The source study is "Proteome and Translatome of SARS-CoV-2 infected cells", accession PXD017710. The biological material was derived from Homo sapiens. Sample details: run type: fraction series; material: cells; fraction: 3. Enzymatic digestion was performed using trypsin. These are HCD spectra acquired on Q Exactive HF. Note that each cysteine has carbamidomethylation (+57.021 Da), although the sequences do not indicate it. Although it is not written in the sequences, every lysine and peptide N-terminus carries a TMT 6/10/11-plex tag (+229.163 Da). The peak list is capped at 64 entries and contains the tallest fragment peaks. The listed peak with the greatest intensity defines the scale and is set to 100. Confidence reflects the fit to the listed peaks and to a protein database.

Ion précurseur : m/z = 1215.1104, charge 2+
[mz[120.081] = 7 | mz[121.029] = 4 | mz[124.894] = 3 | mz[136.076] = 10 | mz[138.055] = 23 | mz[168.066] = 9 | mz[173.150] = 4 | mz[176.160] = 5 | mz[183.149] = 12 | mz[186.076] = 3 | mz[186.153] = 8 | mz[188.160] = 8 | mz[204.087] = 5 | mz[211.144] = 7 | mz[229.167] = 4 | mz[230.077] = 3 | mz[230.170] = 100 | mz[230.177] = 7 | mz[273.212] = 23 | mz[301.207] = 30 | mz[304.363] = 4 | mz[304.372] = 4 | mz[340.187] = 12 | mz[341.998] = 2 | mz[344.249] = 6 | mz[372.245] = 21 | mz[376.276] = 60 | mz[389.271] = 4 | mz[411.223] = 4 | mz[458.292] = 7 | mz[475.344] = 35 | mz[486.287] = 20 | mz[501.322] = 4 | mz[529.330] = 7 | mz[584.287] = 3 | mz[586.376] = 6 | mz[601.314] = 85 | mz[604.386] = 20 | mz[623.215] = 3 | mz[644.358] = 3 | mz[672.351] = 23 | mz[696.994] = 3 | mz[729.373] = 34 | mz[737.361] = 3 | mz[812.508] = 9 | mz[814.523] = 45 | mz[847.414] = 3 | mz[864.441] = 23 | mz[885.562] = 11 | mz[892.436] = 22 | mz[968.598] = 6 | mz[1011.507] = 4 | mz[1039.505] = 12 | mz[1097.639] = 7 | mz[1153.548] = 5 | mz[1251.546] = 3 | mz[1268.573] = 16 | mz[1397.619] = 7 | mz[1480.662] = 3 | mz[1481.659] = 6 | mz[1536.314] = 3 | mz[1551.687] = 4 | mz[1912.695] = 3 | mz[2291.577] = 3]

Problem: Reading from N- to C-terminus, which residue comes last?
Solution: Lysine, K.

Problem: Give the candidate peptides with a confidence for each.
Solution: AANDAGYFNDEM(+15.99)APIEVK (very strong)

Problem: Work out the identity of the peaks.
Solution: Imm-F 120.081, Imm-Y 136.076, int PI-CO 183.149, int PI 211.144, int ND 230.077, cleaved tag 230.170, a1 273.212, b1 301.207, int PIE 340.187, a2 344.249, b2 372.245, y1 376.276, int APIE 411.223, a3 458.292, y2 475.344, b3 486.287, b4-NH3 584.287, y3-H2O 586.376, b4 601.314, y3 604.386, a5 644.358, b5 672.351, b6 729.373, y5 814.523, a7 864.441, y6 885.562, b7 892.436, y7-CH4SO 968.598, a8 1011.507, b8 1039.505, y8-CH4SO 1097.639, b9 1153.548, b10-NH3 1251.546, b10 1268.573, b11 1397.619, b12-CH4SO 1480.662, b12-CH4SO M+1 1481.659, b13-CH4SO 1551.687

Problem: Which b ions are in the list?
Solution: b1, b2, b3, b4, b5, b6, b7, b8, b9, b10 and b11.

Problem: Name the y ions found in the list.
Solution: y1, y2, y3, y5 and y6.

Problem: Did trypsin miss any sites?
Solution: Zero.